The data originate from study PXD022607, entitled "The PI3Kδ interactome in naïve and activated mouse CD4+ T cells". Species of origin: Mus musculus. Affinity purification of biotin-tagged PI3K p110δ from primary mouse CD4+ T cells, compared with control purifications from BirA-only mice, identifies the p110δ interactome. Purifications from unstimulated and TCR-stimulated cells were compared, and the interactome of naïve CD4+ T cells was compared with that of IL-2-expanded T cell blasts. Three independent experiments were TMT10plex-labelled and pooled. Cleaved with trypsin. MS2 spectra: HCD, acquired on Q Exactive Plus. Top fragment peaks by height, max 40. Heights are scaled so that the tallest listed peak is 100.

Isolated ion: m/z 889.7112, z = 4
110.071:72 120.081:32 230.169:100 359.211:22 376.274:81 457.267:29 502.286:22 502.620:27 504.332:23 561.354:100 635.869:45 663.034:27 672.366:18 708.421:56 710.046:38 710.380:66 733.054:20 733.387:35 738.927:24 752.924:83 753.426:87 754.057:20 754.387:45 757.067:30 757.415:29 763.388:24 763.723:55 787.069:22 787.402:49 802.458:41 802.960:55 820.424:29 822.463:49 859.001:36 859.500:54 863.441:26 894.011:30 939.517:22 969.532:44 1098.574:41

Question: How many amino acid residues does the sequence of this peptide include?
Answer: 26 amino acid residues.

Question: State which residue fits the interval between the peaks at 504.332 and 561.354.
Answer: The peaks are 57.022 apart, matching glycine (G) with residue mass 57.021.

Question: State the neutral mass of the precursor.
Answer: It comes to 3554.816 Da, via (m/z − 1.00728) × 4.

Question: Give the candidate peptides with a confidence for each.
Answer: (tmt)-EVLADRPLFPHVLC(cam)HNC(cam)AVEFNFGQK(tmt) 0.99

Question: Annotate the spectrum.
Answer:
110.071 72 imm. H
120.081 32 imm. F
230.169 100 intact tag
359.211 22 b1
376.274 81 y1
457.267 29 b6^2
502.286 22 b11^3
502.620 27 b11^3 13C
504.332 23 y2
561.354 100 y3
635.869 45 b9^2
663.034 27 none
672.366 18 none
708.421 56 y4
710.046 38 b16^3
710.380 66 b16^3 13C
733.054 20 none
733.387 35 none
738.927 24 none
752.924 83 b11^2
753.426 87 b11^2 13C
754.057 20 none
754.387 45 none
757.067 30 none
757.415 29 none
763.388 24 b17^3
763.723 55 b17^3 13C
787.069 22 b18^3
787.402 49 b18^3 13C
802.458 41 b12^2
802.960 55 b12^2 13C
820.424 29 none
822.463 49 y5
859.001 36 b13^2
859.500 54 b13^2 13C
863.441 26 none
894.011 30 none
939.517 22 none
969.532 44 y6
1098.574 41 y7

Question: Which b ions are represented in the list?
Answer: b1, b6, b9, b11, b12, b13, b16, b17 and b18.

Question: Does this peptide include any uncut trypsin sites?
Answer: No, none.

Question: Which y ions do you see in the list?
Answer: y1, y2, y3, y4, y5, y6 and y7.

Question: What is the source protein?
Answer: Heterogeneous nuclear ribonucleoprotein U (Hnrnpu, Q8VEK3), residues 413 to 438.